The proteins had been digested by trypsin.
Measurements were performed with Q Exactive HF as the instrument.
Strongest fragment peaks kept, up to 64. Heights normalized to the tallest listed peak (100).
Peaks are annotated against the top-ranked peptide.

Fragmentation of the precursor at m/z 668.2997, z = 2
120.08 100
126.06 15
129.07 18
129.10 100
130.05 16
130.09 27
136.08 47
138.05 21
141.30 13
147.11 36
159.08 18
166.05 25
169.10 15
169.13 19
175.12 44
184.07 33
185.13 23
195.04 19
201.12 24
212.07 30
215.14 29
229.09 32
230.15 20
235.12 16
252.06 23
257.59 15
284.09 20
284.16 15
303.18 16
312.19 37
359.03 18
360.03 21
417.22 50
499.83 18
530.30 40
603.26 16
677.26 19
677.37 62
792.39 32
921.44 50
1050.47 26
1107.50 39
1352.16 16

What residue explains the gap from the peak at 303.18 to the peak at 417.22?
Observed 114.04, residue mass 114.04, matched to asparagine (N).

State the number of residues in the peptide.
The peptide has 12 residues.

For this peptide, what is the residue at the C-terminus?
Arginine, written R.

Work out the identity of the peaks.
120.08: F immonium
677.37: y6
417.22: y4
921.44: y8
175.12: y1
530.30: y5
1107.50: y10
229.09: b2
792.39: y7
212.07: b2-NH3
1050.47: y9
129.07: int(GA)
303.18: y3

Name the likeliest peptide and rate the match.
NNGEEDFLNGAR
Chance of being right: 99%

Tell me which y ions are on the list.
y1, y3, y4, y5, y6, y7, y8, y9 and y10.

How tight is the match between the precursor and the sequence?
The theoretical value, m/z 668.2998, yields a relative error of -0.2 ppm.

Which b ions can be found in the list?
b2.

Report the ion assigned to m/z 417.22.
Identity of m/z 417.22: y4 - the last 4 residues (NGAR), charge 1+.